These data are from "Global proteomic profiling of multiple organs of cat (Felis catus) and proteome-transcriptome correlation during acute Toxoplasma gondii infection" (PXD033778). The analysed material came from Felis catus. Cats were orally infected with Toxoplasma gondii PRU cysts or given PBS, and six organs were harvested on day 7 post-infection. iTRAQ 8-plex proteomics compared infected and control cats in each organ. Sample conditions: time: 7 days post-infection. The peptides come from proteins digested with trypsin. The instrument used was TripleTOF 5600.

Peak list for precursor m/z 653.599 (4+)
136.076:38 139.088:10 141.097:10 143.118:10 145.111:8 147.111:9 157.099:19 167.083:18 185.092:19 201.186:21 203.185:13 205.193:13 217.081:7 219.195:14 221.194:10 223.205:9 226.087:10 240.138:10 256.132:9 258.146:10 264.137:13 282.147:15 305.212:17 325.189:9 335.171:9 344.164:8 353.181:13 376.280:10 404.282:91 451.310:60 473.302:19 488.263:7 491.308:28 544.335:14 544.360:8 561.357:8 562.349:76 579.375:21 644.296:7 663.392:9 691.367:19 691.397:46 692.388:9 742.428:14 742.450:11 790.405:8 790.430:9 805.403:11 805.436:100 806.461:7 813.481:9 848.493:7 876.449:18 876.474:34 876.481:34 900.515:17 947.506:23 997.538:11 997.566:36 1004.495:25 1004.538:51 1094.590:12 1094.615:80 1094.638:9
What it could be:
1) [iTRAQ8plex]-VSAENAAGLSEPSPPSAYQK[iTRAQ8plex] (99%)
Explained intensity: 68%
Bonds covered: 15 of 19
Order not shown by the fragments: L9-S13
What each peak is: b5+ 805.44; b1+ 404.28; y7+ 1094.62; b3+ 562.35; y1+ 451.31; b8+ 1004.54; b4+ 691.40; imm(Y) 136.08; y6+ 997.57; b6+ 876.47; b2+ 491.31; b7+ 947.51; y2+ 579.38; b2-H2O+ 473.30; PS-CO internal 157.10; PS internal 185.09; PS-H2O internal 167.08; tag ion 305.21; y5+ 900.52; PSP internal 282.15; b3-H2O+ 544.34; PPSA internal 353.18; y3+ 742.45; GLS internal 258.15; a1+ 376.28; y4+ 813.48; PSA internal 256.13; SE internal 217.08